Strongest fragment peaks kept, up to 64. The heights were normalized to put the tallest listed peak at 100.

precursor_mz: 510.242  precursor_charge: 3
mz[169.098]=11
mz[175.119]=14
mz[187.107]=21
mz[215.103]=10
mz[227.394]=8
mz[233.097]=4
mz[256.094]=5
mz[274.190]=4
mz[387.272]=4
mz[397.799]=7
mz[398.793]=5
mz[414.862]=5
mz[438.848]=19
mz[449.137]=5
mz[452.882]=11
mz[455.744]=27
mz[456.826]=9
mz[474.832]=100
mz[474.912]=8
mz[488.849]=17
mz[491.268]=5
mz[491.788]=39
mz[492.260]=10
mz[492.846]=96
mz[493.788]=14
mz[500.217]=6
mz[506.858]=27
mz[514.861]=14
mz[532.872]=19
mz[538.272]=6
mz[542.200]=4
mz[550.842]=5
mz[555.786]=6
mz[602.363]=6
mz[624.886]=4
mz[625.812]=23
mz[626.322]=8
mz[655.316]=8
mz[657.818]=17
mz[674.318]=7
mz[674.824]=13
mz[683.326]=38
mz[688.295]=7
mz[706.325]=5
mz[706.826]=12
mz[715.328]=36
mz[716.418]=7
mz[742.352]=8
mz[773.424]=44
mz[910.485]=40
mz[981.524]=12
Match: VDGM[+15.9949]EAHGNSQIVR [almost certain, 99%]
Formula: C61H101N21O23S
Matched intensity: 39%
Backbone bonds with an ion: 10 of 13
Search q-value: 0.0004
From protein: Elongation factor G (fusA, Q04MH7)
Position in protein: 629-642
Taxon: Streptococcus pneumoniae
Observed mass: 1527.704 Da
Residues whose order the peaks leave open: G3-M4, G8-N9, S10-Q11
Annotated peaks:
- 175.119: y1
- 187.107: a2
- 215.103: b2
- 274.190: y2
- 387.272: y3
- 449.137: int DGM[+15.9949]E
- 455.744: y8 2+
- 491.268: y9 2+
- 555.786: y10 2+
- 602.363: y5
- 625.812: y12-CH4SO 2+
- 657.818: y12 2+
- 683.326: y13-CH4SO 2+
- 706.325: y13-H2O 2+
- 706.826: y13-NH3 2+
- 715.328: y13 2+
- 773.424: y7
- 910.485: y8
- 981.524: y9

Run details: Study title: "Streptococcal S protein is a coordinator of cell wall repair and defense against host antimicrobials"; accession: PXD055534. Sample from Streptococcus pneumoniae D39. The study examines how the conserved streptococcal S protein (Ess) coordinates cell wall repair and modification in Streptococcus pneumoniae. Proteins interacting with the S protein were identified by GFP-Trap pull-down of a GFP-Ess fusion strain compared with a strain expressing GFP alone as a negative control, followed by LC-MS/MS. Recorded for this sample: strain: D39; material: cell lysate; medium: C+Y medium; time: exponential phase (OD600 0.2); extract: GFP-Trap pull-down. Enzyme: trypsin. Instrument for these spectra: Orbitrap Exploris 480.